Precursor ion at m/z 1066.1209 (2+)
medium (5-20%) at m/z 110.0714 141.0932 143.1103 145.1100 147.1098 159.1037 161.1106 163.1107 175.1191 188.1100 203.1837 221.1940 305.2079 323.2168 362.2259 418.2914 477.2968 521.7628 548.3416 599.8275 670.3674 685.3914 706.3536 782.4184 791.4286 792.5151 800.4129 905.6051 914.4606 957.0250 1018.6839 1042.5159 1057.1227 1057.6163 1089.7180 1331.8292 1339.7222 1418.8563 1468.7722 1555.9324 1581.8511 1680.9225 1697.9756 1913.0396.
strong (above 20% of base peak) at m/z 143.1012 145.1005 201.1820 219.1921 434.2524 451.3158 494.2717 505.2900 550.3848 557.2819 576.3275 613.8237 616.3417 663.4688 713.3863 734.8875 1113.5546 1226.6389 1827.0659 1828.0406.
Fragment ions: 451.3158: y1, 550.3848: y2, 663.4688: y3, 792.5151: y4, 905.6051: y5, 1018.6839: y6, 1089.7180: y7, 1331.8292: y9, 1418.8563: y10, 1697.9756: y13, 434.2524: b1, 505.2900: b2, 576.3275: b3, 713.3863: b4, 800.4129: b5, 914.4606: b6, 1042.5159: b7, 521.7628: b7 2+, 1113.5546: b8, 557.2819: b8 2+, 1226.6389: b9, 613.8237: b9 2+, 1339.7222: b10, 670.3674: b10 2+, 1468.7722: b11, 734.8875: b11 2+, 1581.8511: b12, 791.4286: b12 2+, 1680.9225: b13, 782.4184: b5-H2O, 477.2968: a2, 548.3416: a3, 685.3914: a4, 1057.1227: precursor-H2O 2+, 1057.6163: precursor-NH3 2+, 110.0714: imm. H
Call: [iTRAQ8plex]-EAAHSNQALIELVK[iTRAQ8plex], 0.99
PTMs: an iTRAQ 8-plex tag on the N-terminus and an iTRAQ 8-plex tag on K14
Formula: C80[13C]14H159N25[15N]2O28
Theoretical neutral mass: 2130.2258 Da
Explained intensity: 61%
Backbone bonds with an ion: 13 of 13
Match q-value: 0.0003
Protein match: Pyrroline-5-carboxylate synthetase (C7M84_005978, A0A3R7SUC6)
Location: 564-577
Taxon: Penaeus vannamei
Order taken from the database: none

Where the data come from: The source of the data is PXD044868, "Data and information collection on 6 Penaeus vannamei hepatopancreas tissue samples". The sample under study is from Penaeus vannamei. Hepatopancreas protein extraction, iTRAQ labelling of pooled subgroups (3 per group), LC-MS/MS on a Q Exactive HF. Sample details: material: hepatopancreas; treatment: white spot syndrome virus infection; time: 12 h post infection. Digestion protease: trypsin. The instrument used was Q Exactive HF.